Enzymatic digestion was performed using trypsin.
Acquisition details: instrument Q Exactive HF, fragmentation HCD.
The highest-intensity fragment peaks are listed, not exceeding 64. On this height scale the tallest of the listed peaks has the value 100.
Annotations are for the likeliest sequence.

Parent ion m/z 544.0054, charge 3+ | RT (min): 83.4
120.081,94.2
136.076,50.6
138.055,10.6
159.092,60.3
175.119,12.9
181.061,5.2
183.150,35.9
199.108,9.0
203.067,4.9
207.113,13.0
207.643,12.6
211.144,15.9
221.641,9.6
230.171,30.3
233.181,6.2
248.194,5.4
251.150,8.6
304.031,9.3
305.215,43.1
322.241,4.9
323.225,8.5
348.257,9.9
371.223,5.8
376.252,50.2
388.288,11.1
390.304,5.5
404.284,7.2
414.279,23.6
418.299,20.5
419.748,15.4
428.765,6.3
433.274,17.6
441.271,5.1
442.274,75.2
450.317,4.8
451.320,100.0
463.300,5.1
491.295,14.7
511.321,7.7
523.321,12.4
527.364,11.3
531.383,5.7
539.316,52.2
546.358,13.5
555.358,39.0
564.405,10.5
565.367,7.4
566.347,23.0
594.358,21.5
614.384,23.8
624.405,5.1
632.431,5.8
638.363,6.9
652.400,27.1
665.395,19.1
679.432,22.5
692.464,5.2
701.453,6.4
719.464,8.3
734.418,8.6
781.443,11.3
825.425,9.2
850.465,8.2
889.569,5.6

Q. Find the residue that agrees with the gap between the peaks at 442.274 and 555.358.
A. Difference 113.084, in line with leucine or isoleucine (L/I) (residue mass 113.084).

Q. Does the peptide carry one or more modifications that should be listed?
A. Yes, it has a TMTpro tag on the N-terminus and a TMTpro tag on K8.

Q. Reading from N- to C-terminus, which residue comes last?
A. Lysine, i.e. K.

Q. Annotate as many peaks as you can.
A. 451.32 [y1] | 566.35 [y2] | 679.43 [y3] | 889.57 [y5] | 442.27 [b1] | 221.64 [b1^2] | 555.36 [b2] | 371.22 [b3^2] | 419.75 [b4^2] | 414.28 [a1] | 527.36 [a2] | 159.09 [imm(W)] | 305.22 [whole tag]

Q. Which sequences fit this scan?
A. [TMTpro]-HLWPLLDK[TMTpro]
Assignment confidence: 99%

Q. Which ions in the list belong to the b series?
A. b1, b2, b3 and b4.

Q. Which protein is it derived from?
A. Isoamyl acetate-hydrolyzing esterase 1 homolog (Iah1, Q711G3), residues 212 to 219.

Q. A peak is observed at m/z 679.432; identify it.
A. You are looking at y3 at m/z 679.432, which corresponds to the last 3 residues (LDK), charge 1+.

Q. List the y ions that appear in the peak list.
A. y1, y2, y3 and y5.